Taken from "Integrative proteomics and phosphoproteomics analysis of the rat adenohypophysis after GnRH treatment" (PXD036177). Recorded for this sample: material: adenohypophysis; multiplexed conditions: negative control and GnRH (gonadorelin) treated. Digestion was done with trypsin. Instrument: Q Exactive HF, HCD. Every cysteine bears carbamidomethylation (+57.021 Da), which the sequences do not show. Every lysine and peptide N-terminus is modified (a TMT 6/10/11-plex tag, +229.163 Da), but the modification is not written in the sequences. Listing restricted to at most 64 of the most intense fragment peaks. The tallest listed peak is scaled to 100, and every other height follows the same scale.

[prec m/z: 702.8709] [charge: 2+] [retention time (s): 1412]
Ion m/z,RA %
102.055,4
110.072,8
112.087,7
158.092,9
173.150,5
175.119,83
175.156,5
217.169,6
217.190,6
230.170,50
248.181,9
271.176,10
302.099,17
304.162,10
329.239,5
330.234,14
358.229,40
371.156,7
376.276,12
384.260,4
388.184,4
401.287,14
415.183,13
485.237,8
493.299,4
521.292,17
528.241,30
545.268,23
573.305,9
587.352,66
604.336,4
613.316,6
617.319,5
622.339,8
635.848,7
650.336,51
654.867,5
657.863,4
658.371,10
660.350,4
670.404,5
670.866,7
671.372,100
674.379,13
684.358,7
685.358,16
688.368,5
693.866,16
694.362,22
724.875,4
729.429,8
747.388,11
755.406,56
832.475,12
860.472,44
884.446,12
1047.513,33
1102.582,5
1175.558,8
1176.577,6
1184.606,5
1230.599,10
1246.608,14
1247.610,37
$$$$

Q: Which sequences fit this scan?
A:
#1 QYEPIPGSER	0.99

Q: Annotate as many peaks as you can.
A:
102.06	immonium E
112.09	immonium R-NH3
158.09	y1-NH3
175.12	y1
230.17	tag ion
304.16	y2
330.23	a1
358.23	b1
371.16	internal PGSE
493.30	a2
521.29	b2
528.24	y5-NH3
545.27	y5
622.34	a3
650.34	b3
693.87	p-H2O(2+)
694.36	p-NH3(2+)
747.39	b4
755.41	y7
832.48	a5
860.47	b5
884.45	y8
1047.51	y9

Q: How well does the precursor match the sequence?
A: +1.8 ppm, based on a calculated m/z of 702.8697.

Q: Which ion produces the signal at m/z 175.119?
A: m/z 175.119 is y1: the last residue (R), charge 1+.

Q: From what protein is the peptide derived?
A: Complement C8 alpha chain (C8a, D3ZWD6), residues 142 to 151.

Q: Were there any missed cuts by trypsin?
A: None.